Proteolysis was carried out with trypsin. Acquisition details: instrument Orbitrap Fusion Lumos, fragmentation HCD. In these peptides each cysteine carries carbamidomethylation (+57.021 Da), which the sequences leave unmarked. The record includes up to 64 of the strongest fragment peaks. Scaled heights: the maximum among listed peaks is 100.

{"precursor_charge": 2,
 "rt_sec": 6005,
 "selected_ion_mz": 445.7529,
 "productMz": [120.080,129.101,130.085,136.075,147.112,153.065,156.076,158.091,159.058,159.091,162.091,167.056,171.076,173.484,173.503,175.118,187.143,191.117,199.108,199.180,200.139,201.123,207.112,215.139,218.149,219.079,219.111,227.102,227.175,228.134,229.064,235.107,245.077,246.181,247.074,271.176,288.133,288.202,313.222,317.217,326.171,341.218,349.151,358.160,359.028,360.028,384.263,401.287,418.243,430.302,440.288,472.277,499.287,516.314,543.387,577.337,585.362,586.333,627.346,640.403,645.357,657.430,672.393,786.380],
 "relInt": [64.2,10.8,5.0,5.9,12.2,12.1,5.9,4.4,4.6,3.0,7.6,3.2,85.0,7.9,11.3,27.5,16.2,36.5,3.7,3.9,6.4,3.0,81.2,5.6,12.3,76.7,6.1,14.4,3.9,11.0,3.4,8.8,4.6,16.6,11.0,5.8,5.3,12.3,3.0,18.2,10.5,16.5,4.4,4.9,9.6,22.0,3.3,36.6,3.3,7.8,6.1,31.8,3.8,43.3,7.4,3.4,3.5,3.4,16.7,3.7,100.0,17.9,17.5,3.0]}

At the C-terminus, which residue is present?
K = lysine.

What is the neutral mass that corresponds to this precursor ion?
Using (m/z − 1.00728) × 2, the mass is 889.491 Da.

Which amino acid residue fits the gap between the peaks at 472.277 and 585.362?
That is a gap of 113.085, so it matches leucine or isoleucine (L/I) (residue mass 113.084).

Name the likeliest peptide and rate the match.
AFSLPEVK
Chance of being right: 98%
Other candidates: n/a

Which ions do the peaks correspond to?
y_1 +K = 147.112 | y_2 +V = 246.181 | y_4 +PE = 472.277 | y_5 +L = 585.362 | y_6 +S = 672.393 | b_2 +AF = 219.111 | y_1-H2O = 129.101 | y_1-NH3 = 130.085 | b_3-H2O = 288.133 | a_2 = 191.117 | immonium F = 120.080

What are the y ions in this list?
y1, y2, y4, y5 and y6.

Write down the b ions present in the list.
b2.